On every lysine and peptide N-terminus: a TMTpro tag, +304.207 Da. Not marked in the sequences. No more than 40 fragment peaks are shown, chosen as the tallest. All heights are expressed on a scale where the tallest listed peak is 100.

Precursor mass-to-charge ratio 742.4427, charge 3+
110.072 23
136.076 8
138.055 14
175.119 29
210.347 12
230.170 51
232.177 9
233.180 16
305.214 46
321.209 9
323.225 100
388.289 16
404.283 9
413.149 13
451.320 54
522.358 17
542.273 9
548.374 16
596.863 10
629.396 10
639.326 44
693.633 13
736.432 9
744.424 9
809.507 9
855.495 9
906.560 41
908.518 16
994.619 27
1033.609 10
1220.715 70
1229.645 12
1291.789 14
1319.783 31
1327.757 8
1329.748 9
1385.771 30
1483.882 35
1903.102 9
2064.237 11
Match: EKQPEVPSSLAK
Posterior probability: 90%
Monoisotopic mass: 2224.3249 Da
Explained intensity: 35%
Cleavages seen: 6 of 11
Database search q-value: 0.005
Source protein: Protein Niban 1 (NIBAN1, Q9BZQ8)
Location: 625-636
Taxon: Homo sapiens
Measured neutral mass: 2224.306 Da
Peptide ends: one end was not made by the enzyme
Stretches of unproven order: E1-Q3, P4-E5, S8-L10
Assignments:
305.21	whole tag
451.32	y1
522.36	y2
809.51	y5
906.56	y6
994.62	b3
1220.72	b5
1291.79	a6
1319.78	b6

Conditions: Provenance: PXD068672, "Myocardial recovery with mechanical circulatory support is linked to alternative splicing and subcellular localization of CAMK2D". The biological source of the sample is Homo sapiens. The enzyme used for digestion was trypsin. Spectra from Q Exactive HF-X. Where isotope peaks gave a fragment's charge, it was converted to its singly charged m/z.